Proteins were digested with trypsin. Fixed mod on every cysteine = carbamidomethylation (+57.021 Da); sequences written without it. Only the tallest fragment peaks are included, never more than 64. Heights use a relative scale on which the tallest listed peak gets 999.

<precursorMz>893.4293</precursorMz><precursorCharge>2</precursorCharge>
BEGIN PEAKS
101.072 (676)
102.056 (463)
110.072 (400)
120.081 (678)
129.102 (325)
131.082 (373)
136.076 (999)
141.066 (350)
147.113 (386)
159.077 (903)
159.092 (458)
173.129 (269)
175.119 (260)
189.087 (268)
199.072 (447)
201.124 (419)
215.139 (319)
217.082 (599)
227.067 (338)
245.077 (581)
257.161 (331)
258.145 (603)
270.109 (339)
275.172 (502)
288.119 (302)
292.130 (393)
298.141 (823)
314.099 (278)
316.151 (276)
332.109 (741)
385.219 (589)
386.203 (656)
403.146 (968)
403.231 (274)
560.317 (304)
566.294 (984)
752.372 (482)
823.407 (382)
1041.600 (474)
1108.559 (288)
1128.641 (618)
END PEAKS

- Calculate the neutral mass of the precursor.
  1784.844 Da, where the mass equals 2 times (m/z − 1.00728).

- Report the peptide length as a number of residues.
  15 residues.

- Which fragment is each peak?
  m/z 147.113: y1
m/z 275.172: y2
m/z 403.231: y3
m/z 566.294: y4
m/z 752.372: y5
m/z 823.407: y6
m/z 159.077: b2
m/z 288.119: b3
m/z 403.146: b4
m/z 129.102: y1-H2O
m/z 257.161: y2-H2O
m/z 258.145: y2-NH3
m/z 385.219: y3-H2O
m/z 386.203: y3-NH3
m/z 141.066: b2-H2O
m/z 270.109: b3-H2O
m/z 131.082: a2
m/z 189.087: int. SE-CO
m/z 199.072: int. SE-H2O
m/z 217.082: int. SE
m/z 227.067: int. ED-H2O
m/z 245.077: int. ED
m/z 292.130: int. YQ
m/z 314.099: int. SED-H2O
m/z 332.109: int. SED
m/z 101.072: imm Q
m/z 102.056: imm E
m/z 136.076: imm Y
m/z 159.092: imm W

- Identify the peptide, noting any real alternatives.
  - ASEDIYNGLAWYQQK [confident]

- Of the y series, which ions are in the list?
  y1, y2, y3, y4, y5 and y6.

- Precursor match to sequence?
  With a calculated m/z of 893.4258, the error comes to +4.0 ppm.

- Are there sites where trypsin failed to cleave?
  No, none.

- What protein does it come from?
  RCG53362 (rCG_53362, A6KMZ5), residues 45 to 59 (not unique: other genes encoding it, 2).